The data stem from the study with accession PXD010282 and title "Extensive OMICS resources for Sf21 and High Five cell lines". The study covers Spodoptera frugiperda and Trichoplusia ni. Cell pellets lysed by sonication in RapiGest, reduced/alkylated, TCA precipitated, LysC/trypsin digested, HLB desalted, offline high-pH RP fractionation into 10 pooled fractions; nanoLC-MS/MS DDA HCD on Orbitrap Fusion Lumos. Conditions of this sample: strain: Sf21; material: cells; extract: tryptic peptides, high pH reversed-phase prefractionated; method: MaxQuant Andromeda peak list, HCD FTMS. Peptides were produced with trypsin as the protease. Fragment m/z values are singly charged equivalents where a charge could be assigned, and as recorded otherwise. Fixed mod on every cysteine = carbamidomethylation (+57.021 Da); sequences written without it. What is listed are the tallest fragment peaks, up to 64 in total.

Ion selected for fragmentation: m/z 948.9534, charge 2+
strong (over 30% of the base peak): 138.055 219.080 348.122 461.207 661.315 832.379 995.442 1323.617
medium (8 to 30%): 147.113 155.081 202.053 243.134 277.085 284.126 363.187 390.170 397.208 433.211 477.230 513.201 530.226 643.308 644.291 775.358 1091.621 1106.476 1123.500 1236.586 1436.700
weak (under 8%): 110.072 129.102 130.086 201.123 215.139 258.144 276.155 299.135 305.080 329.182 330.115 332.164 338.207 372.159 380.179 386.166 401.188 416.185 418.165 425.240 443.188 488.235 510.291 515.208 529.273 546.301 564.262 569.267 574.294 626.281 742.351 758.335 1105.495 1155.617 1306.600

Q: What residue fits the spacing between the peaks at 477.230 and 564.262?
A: Gap 87.032: serine (S), residue mass 87.032.

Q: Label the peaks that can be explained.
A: y1 +K (147.113), y2 +E (276.155), y3 +S (363.187), y4 +N (477.230), y5 +S (564.262), y7 +NP (775.358), y8 +G (832.379), y9 +Y (995.442), y10 +Q (1123.500), y12 +SI (1323.617), y13 +L (1436.700), b2 +AM(ox) (219.080), b3 +E (348.122), b4 +L (461.207), b5 +L (574.294), b11 (1236.586), y1-H2O (129.102), y1-NH3 (130.086), y2-H2O (258.144), y6-NH3 (644.291), y7-NH3 (758.335), y10-H2O (1105.495), y10-NH3 (1106.476), y12-NH3 (1306.600), b2-CH4SO (155.081), b3-CH4SO (284.126), b3-H2O (330.115), b4-CH4SO (397.208), b5-CH4SO (510.291), b6-H2O (643.308), a4 (433.211), int. LS (201.123), int. EL-CO (215.139), int. EL (243.134), int. M(ox)E (277.085), int. NPS (299.135), int. SIQ (329.182), int. M(ox)EL-H2O (372.159), int. PSNS (386.166), int. M(ox)EL (390.170), int. PSNSE (515.208)

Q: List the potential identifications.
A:
1. AM(ox)ELLSIQYGNPSNSEK: near certain, 99%